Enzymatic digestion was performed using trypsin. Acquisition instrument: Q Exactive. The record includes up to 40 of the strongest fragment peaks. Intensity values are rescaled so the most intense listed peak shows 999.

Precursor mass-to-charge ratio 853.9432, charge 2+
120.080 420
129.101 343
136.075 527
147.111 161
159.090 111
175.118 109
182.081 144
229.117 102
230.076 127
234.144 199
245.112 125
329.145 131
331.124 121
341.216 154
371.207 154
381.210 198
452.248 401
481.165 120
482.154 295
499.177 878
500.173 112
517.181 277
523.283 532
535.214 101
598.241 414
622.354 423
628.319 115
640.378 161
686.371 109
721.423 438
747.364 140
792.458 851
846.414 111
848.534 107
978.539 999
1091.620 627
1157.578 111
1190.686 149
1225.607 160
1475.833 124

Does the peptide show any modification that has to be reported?
No, none to report.

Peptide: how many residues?
16 amino acid residues.

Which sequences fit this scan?
EGTNDVLWAVVAAFSK
Chance of being right: 0.99
Also possible: none close

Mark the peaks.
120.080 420 immonium F
129.101 343 y1-18
136.075 527 unassigned
147.111 161 y1
159.090 111 immonium W
175.118 109 unassigned
182.081 144 unassigned
229.117 102 unassigned
230.076 127 internal ND
234.144 199 y2
245.112 125 unassigned
329.145 131 internal NDV
331.124 121 internal TND
341.216 154 internal AVVA
371.207 154 internal LWA
381.210 198 y3
452.248 401 y4
481.165 120 unassigned
482.154 295 unassigned
499.177 878 b5-18
500.173 112 unassigned
517.181 277 b5
523.283 532 y5
535.214 101 unassigned
598.241 414 b6-18
622.354 423 y6
628.319 115 unassigned
640.378 161 unassigned
686.371 109 unassigned
721.423 438 y7
747.364 140 unassigned
792.458 851 y8
846.414 111 unassigned
848.534 107 unassigned
978.539 999 y9
1091.620 627 y10
1157.578 111 unassigned
1190.686 149 y11
1225.607 160 unassigned
1475.833 124 unassigned

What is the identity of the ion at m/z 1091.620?
m/z 1091.620 represents y10, namely the last 10 residues (LWAVVAAFSK), charge 1+.